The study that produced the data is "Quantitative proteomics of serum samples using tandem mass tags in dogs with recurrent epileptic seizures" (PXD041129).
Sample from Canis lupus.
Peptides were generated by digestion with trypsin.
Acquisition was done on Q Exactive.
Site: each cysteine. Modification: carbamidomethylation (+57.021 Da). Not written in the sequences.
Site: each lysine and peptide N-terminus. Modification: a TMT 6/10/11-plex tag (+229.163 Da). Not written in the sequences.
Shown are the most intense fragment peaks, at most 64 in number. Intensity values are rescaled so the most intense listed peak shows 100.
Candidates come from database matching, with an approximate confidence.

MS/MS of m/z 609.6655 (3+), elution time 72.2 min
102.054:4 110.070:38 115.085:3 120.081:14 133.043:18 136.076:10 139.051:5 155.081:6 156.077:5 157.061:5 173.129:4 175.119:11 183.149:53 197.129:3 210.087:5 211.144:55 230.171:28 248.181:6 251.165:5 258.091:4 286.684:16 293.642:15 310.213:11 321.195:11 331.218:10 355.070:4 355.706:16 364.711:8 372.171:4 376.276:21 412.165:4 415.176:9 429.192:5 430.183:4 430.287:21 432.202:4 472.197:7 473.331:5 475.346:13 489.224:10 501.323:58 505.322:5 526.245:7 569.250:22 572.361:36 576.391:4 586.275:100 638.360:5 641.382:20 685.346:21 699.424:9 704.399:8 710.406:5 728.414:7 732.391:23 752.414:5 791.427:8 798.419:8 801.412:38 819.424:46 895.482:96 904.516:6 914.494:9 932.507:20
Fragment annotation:
| m/z | ion |
|---|---|
| 175.119 | y1 +R |
| 432.202 | y3 +PC |
| 489.224 | y4 +G |
| 586.275 | y5 +P |
| 293.642 | y5++ |
| 685.346 | y6 +V |
| 895.482 | y8 +PI |
| 331.218 | b1 +T |
| 430.287 | b2 +V |
| 501.323 | b3 +A |
| 572.361 | b4 +A |
| 732.391 | b5 +C |
| 819.424 | b6 +S |
| 932.507 | b7 +L |
| 415.176 | y3-NH3 |
| 472.197 | y4-NH3 |
| 569.250 | y5-NH3 |
| 801.412 | b6-H2O |
| 914.494 | b7-H2O |
| 473.331 | a3 |
| 704.399 | a5 |
| 791.427 | a6 |
| 904.516 | a7 |
| 155.081 | PG internal |
| 183.149 | LP-CO internal |
| 197.129 | VP internal |
| 211.144 | LP internal |
| 258.091 | PC internal |
| 310.213 | PIV internal |
| 412.165 | PGPC internal |
| 133.043 | imm(C(cam)) |
| 230.171 | intact tag |
Candidates: {"TVAACSLPIVPGPCR": "99%"}
Mods: only the fixed ones
Molecular formula: C76[13C]4H136N21[15N]O22S2
Precursor error: +0.1 ppm
Explained intensity: 73%
From protein: Protein AMBP (AMBP, A0A8I3RV60)
Position in protein: 283-297
Taxon: Canis lupus
Precursor neutral mass: 1825.975 Da